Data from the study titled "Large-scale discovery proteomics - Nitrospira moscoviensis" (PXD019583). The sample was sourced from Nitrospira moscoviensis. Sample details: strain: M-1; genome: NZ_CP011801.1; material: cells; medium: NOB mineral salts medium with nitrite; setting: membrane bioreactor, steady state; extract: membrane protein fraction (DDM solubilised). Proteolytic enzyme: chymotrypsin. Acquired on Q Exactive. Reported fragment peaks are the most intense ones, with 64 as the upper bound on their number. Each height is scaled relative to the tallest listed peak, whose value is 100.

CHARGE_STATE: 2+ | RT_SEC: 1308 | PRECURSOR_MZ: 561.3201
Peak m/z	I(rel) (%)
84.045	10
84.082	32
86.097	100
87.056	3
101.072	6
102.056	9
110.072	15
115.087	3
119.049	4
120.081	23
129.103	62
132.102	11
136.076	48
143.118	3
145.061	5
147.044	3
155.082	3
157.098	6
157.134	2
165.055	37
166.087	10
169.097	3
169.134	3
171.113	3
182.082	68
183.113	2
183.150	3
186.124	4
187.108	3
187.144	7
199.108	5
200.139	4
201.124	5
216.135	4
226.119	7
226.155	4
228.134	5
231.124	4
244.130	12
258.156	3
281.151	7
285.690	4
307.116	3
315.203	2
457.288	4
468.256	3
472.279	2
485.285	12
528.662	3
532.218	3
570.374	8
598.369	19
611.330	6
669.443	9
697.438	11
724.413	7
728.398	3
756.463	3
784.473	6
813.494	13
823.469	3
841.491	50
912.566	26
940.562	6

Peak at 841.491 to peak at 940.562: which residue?
The two peaks differ by 99.071; this matches valine (V), residue mass 99.068.

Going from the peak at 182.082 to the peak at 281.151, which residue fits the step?
A difference of 99.069 is observed; it matches valine (V), residue mass 99.068.

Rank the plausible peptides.
TRNLIVSGVY (prob. 99%)

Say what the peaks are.
182.082 (y1+ +Y); 281.151 (y2+ +V); 258.156 (b2+ +TR); 485.285 (b4+ +NL); 598.369 (b5+ +I); 697.438 (b6+ +V); 784.473 (b7+ +S); 841.491 (b8+ +G); 940.562 (b9+ +V); 468.256 (b4-NH3+); 457.288 (a4+); 570.374 (a5+); 669.443 (a6+); 813.494 (a8+); 912.566 (a9+); 129.103 (int(GV-CO)); 145.061 (int(SG)); 157.098 (int(GV)); 169.097 (int(VS-H2O)); 187.108 (int(VS)); 200.139 (int(NL-CO)); 226.119 (int(VSG-H2O)); 228.134 (int(NL)); 244.130 (int(VSG)); 86.097 (L/I immonium); 87.056 (N immonium); 136.076 (Y immonium)